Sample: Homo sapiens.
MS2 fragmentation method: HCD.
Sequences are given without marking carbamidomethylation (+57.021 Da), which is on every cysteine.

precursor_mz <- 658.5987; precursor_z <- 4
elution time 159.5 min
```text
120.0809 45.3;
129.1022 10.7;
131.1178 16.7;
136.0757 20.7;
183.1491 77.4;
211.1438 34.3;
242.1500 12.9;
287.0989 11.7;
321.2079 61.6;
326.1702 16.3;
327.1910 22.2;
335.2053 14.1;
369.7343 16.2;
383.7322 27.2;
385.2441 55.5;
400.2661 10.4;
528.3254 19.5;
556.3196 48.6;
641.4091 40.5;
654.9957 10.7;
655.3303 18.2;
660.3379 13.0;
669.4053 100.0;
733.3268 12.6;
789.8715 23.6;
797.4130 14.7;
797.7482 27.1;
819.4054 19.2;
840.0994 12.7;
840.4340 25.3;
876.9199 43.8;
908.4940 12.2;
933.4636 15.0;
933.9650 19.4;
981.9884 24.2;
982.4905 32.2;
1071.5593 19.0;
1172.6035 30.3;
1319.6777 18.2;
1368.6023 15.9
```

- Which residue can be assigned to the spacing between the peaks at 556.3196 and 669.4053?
  Difference 113.0857, in line with leucine or isoleucine (L/I) (residue mass 113.0841).

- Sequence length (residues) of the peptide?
  The peptide is 23 residues long.

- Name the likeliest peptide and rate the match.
  IQGRTIPIDGNFFTYTRHEPIGV, probability 0.99

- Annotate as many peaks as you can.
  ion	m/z
y4	385.24
y8	908.49
y9	1071.56
y10	1172.60
y11	1319.68
y11^2	660.34
y14^2	819.41
y15^2	876.92
y16^2	933.46
y17^2	981.99
y17^3	655.00
y21^3	797.41
y22^3	840.10
b2	242.15
b5	556.32
b6	669.41
b6^2	335.21
b7^2	383.73
a5	528.33
a6	641.41
IP-CO internal	183.15
IP internal	211.14
DGN internal	287.10
PID internal	326.17
F immonium	120.08
Y immonium	136.08
y17^3 isotope	655.33
y21^3 isotope	797.75
y22^3 isotope	840.43
y16^2 isotope	933.97
y17^2 isotope	982.49